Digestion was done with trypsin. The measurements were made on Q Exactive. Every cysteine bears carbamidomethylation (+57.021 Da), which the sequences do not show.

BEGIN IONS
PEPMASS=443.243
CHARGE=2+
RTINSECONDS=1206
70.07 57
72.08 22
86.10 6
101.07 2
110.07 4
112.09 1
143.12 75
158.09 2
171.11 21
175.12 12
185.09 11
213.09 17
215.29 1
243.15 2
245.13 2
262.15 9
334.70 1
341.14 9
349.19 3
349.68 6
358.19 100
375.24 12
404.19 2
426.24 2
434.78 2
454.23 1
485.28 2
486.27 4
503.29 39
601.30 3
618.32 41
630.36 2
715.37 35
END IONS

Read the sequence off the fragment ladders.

The uncharged mass of the precursor at m/z 443.243 (2+) is 884.471 Da.

From the C-terminus, the y series, with water plus one proton (19.018) as its origin:
y1 175.12: +156.10 = R
y2 262.15: +87.03 = S
y3 375.24: +113.09 = L/I
y4 503.29: +128.05 = Q
y5 618.32: +115.03 = D
y6 715.37: +97.05 = P
Last y ion to MH+: 170.11 = a gap that could be A + V, or G + L/I

Result: [gap 170.11]PDQLSR, incomplete where a mass is shown. Mass does not tell L from I, so L stands for either.

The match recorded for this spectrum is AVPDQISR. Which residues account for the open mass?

The gap of 170.11 is AV, calculated 170.106.
Its calculated mass is 884.472 Da, and the precursor gives 884.471.

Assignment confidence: 0.99
Matched peaks: 70.07 [immonium P], 72.08 [immonium V], 86.10 [immonium L/I], 101.07 [immonium Q], 112.09 [immonium R-17], 143.12 [a2], 158.09 [y1-17], 171.11 [b2], 175.12 [y1], 185.09 [int. PD-28], 213.09 [int. PD], 243.15 [y4-18^2+], 245.13 [y2-17], 262.15 [y2], 341.14 [int. PDQ], 349.19 [y6-18^2+], 349.68 [y6-17^2+], 358.19 [y6^2+], 375.24 [y3], 454.23 [int. PDQI], 485.28 [y4-18], 486.27 [y4-17], 503.29 [y4], 601.30 [y5-17], 618.32 [y5], 715.37 [y6]